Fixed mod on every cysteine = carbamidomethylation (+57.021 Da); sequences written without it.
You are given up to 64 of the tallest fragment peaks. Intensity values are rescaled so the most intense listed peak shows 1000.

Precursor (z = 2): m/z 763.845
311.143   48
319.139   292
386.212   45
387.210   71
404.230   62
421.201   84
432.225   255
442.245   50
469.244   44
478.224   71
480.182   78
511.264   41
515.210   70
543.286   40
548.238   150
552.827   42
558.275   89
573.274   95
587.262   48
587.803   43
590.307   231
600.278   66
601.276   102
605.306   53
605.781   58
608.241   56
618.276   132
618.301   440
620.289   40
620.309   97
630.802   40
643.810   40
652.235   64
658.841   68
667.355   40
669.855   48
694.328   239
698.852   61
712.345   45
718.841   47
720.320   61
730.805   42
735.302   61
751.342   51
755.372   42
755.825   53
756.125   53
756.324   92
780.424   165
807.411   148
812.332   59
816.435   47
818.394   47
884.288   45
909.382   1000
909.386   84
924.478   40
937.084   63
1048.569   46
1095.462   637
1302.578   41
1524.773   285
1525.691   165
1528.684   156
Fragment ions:
812.332,y7
909.386,y8 +P
1095.462,y9 +W
548.238,y9^2
319.139,b3 +GNF
432.225,b4 +I
618.301,b5 +W
601.276,b5-17
404.230,a4
590.307,a5
Call: GNFIWPGYGDNMR (60%)

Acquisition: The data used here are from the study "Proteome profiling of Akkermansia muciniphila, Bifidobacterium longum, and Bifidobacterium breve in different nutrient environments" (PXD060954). The specimen is from Akkermansia muciniphila ATCC BAA-835. Experimental condition: strain: ATCC BAA-835; treatment: monoculture; medium: BHI base medium; material: cell pellet; time: 24 h. Peptides were generated by digestion with trypsin. The mass spectrometer was timsTOF Pro.